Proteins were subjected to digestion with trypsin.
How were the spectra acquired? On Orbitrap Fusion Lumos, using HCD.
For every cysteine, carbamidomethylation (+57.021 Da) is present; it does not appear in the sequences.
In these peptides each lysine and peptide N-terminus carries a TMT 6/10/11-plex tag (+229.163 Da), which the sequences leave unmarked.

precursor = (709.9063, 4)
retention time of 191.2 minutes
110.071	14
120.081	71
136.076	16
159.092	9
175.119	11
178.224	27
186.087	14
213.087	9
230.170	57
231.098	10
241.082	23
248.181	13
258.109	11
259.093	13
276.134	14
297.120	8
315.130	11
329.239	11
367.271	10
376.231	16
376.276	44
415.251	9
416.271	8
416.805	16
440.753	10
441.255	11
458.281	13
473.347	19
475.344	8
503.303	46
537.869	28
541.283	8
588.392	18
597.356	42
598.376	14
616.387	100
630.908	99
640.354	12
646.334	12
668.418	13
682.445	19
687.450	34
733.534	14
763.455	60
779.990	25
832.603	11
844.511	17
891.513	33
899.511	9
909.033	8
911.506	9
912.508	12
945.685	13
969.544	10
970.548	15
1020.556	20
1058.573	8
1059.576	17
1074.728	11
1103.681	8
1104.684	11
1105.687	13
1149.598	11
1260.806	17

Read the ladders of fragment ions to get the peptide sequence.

The precursor at m/z 709.9063 with charge 4+ has a neutral mass of 2835.596 Da.

Here is the y series, read from the C-terminus and starting from water plus a proton (19.018):
y1 376.276: +357.258 = K(+229.16)
y2 733.534: +357.258 = K(+229.16)
y3 832.603: +99.069 = V
y4 945.685: +113.082 = L/I
y5 1074.728: +129.043 = E
y6 1260.806: +186.078 = W
MH+ exceeds the last y ion by 1575.80, corresponding to a gap that this step does not resolve

b ladder (N-terminus first), start = proton (1.007):
b1 329.239: +328.232 = V with the terminal +229.16
b2 416.271: +87.032 = S
b3 503.303: +87.032 = S
b4 616.387: +113.084 = L/I
b5 763.455: +147.068 = F
b6 891.513: +128.058 = Q
b7 1020.556: +129.043 = E
b8 1149.598: +129.042 = E

Joining the ladders at b 1149.598 and y 1260.806: 427.21 = a gap that this step does not resolve

Putting the steps together: VSSLFQEE[427.21 Da]WELVKK. This is not a full sequence. I and L are not distinguished.

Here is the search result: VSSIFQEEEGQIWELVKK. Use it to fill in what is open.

- EGQI: calculated 427.207, observed 427.21
Total: 2835.599 Da calculated, 2835.596 Da from the precursor.

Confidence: 0.99
Matched peaks: 120.081 is immonium F; 159.092 is immonium W; 186.087 is internal-GQ; 230.170 is whole tag; 231.098 is internal-EE-CO; 241.082 is internal-EE-H2O; 258.109 is internal-QE; 259.093 is internal-EE; 276.134 is internal-FQ; 297.120 is internal-EGQ-H2O; 315.130 is internal-EGQ; 329.239 is b1; 367.271 is y2²⁺; 376.276 is y1; 416.271 is b2; 416.805 is y3²⁺; 473.347 is y4²⁺; 503.303 is b3; 537.869 is y5²⁺; 588.392 is a4; 598.376 is b4-H2O; 616.387 is b4; 630.908 is y6²⁺; 687.450 is y7²⁺; 733.534 is y2; 763.455 is b5; 779.990 is y9²⁺; 832.603 is y3; 844.511 is y10²⁺; 891.513 is b6; 909.033 is y11²⁺; 945.685 is y4; 1020.556 is b7; 1074.728 is y5; 1149.598 is b8; 1260.806 is y6